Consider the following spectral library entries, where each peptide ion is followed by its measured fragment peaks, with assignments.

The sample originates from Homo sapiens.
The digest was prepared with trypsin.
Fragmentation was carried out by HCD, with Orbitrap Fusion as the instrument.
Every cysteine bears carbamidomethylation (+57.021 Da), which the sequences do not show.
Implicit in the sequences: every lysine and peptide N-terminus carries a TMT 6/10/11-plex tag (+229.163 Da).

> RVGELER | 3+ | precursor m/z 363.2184
175.119 ... 1000 "y1"
230.170 ... 717 "whole tag"
199.651 ... 617
228.162 ... 471
248.180 ... 465
336.204 ... 436 "b4^2"
322.208 ... 336
158.092 ... 311 "y1-17"
417.246 ... 302 "y3"
525.330 ... 296 "b3-17"
226.270 ... 283
369.243 ... 273
603.309 ... 260 "y5"
304.160 ... 253 "y2"
193.639 ... 215 "b1^2"
378.747 ... 193
170.120 ... 183
466.771 ... 183
443.271 ... 180
702.378 ... 167 "y6"
392.743 ... 165 "b5^2"
514.295 ... 159
457.267 ... 158 "b6^2"
376.275 ... 148
377.723 ... 145
654.376 ... 142 "b4-17"
472.297 ... 140
377.235 ... 135
183.148 ... 131
399.236 ... 130 "y3-18"
546.285 ... 127 "y4"
466.270 ... 127
467.265 ... 126
292.684 ... 126
359.211 ... 119
301.243 ... 109
468.308 ... 106 "b2-17"
528.272 ... 103 "y4-18"
588.389 ... 102
571.366 ... 101
Est. probability: 99%

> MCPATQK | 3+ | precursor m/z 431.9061
521.239 ... 1000 "b2"
230.169 ... 766 "whole tag"
376.275 ... 554 "y1"
361.210 ... 371 "b1"
504.333 ... 252 "y2"
605.380 ... 247 "y3"
248.180 ... 226
487.305 ... 201 "y2-17"
133.042 ... 194 "imm(C(cam))"
175.118 ... 191
493.245 ... 186 "a2"
379.229 ... 167
378.231 ... 160 "y5-18^2"
359.202 ... 115
430.229 ... 109
689.326 ... 109 "b4"
455.299 ... 107
402.232 ... 98
598.855 ... 94
273.212 ... 86
416.246 ... 86
661.337 ... 81 "a4"
343.169 ... 79
136.075 ... 78
333.216 ... 76 "a1"
351.200 ... 76
120.080 ... 75
322.686 ... 70
570.359 ... 67
377.286 ... 64
264.154 ... 64
476.822 ... 63
158.092 ... 63
301.205 ... 54
473.327 ... 53
523.238 ... 53
344.693 ... 53
367.230 ... 52
349.241 ... 50
658.406 ... 48 "y4-18"
Est. probability: 99%

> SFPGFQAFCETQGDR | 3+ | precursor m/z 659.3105
120.080 ... 1000 "imm(F)"
618.342 ... 631 "b4"
464.269 ... 270 "b2"
230.169 ... 229 "whole tag"
865.338 ... 203 "y7"
765.410 ... 203 "b5"
175.118 ... 174 "y1"
633.282 ... 165
1012.409 ... 153 "y8"
737.417 ... 134 "a5"
576.272 ... 123 "y5"
1083.447 ... 107 "y9"
705.313 ... 103 "y6"
893.470 ... 87 "b6"
317.201 ... 85 "b1"
376.275 ... 82
159.091 ... 75
165.102 ... 74
347.167 ... 66 "y3"
504.241 ... 66
746.364 ... 64
133.043 ... 63 "imm(C(cam))"
866.328 ... 54
964.504 ... 52 "b7"
436.275 ... 51 "a2"
605.287 ... 48
475.224 ... 46 "y4"
276.132 ... 44 "FQ internal"
226.278 ... 42
504.333 ... 42
248.180 ... 40
602.374 ... 39
290.081 ... 37 "CE internal"
617.345 ... 35
632.401 ... 33
383.208 ... 32
155.080 ... 32 "PG internal"
191.117 ... 31
308.105 ... 30 "FC internal"
136.075 ... 30
Est. probability: 99%

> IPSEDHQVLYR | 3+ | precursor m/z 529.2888
230.169 ... 1000 "whole tag"
343.252 ... 710 "b1"
771.405 ... 619 "b5"
175.119 ... 581 "y1"
678.391 ... 522 "y5"
550.333 ... 469 "y4"
136.075 ... 406 "imm(Y)"
315.258 ... 389 "a1"
376.275 ... 347
451.265 ... 255 "y3"
226.261 ... 235
661.369 ... 234 "y5-17"
248.184 ... 215
454.738 ... 194 "b6^2"
321.155 ... 169 "y2-17"
262.163 ... 155
518.764 ... 147 "b7^2"
158.093 ... 139 "y1-17"
390.710 ... 124
498.752 ... 112
815.451 ... 112 "y6"
656.377 ... 110 "b4"
660.386 ... 103
338.182 ... 101 "y2"
429.163 ... 99 "PSED internal"
501.325 ... 98
463.247 ... 96
416.229 ... 90
440.741 ... 82
489.360 ... 81
225.099 ... 79
627.400 ... 77
447.312 ... 75
716.408 ... 70
430.285 ... 70
120.081 ... 68
228.133 ... 67 "QV internal"
183.112 ... 66
645.348 ... 63
206.091 ... 62
Est. probability: 99%

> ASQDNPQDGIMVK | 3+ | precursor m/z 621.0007
230.170 ... 1000 "whole tag"
376.275 ... 992 "y1"
745.366 ... 808 "b5"
606.383 ... 682 "y3"
631.324 ... 646 "b4"
475.344 ... 520 "y2"
393.233 ... 378
588.385 ... 375
506.317 ... 322
226.118 ... 206 "PQ internal"
341.145 ... 204 "PQD internal"
473.327 ... 194
891.517 ... 194 "y6"
776.492 ... 177 "y5"
592.364 ... 176
728.340 ... 160 "b5-17"
516.297 ... 146 "b3"
700.342 ... 131
590.349 ... 127
388.238 ... 118 "b2"
1142.524 ... 117 "b9"
365.238 ... 115
301.207 ... 107 "b1"
523.344 ... 102
717.370 ... 99 "a5"
248.180 ... 86
885.506 ... 82
853.474 ... 80
478.323 ... 79
587.385 ... 78
398.164 ... 76 "PQDG internal"
421.711 ... 74
648.351 ... 72
507.329 ... 71
477.230 ... 70
719.476 ... 67
1085.506 ... 67 "b8"
534.343 ... 63
533.327 ... 63
852.975 ... 62
Est. probability: 99%

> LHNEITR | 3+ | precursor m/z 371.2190
401.234 ... 1000
500.302 ... 974
230.170 ... 682 "whole tag"
472.307 ... 612
175.119 ... 416 "y1"
343.253 ... 375 "b1"
226.662 ... 373
585.386 ... 317
255.145 ... 275
471.357 ... 223
276.166 ... 199 "y2"
315.260 ... 166 "a1"
584.387 ... 165
373.239 ... 143
400.231 ... 142
480.311 ... 139 "b2"
499.300 ... 134
389.250 ... 125 "y3"
363.247 ... 121
272.172 ... 116
240.660 ... 116 "b2^2"
297.681 ... 115 "b3^2"
158.092 ... 109 "y1-17"
358.269 ... 97
518.292 ... 93 "y4"
443.354 ... 92
571.345 ... 87
628.358 ... 84
244.093 ... 83
632.338 ... 78 "y5"
259.140 ... 78 "y2-17"
212.139 ... 77
140.081 ... 69
513.352 ... 63
248.180 ... 60
287.190 ... 59
376.277 ... 57
568.361 ... 56
385.259 ... 56
236.657 ... 54
Est. probability: 99%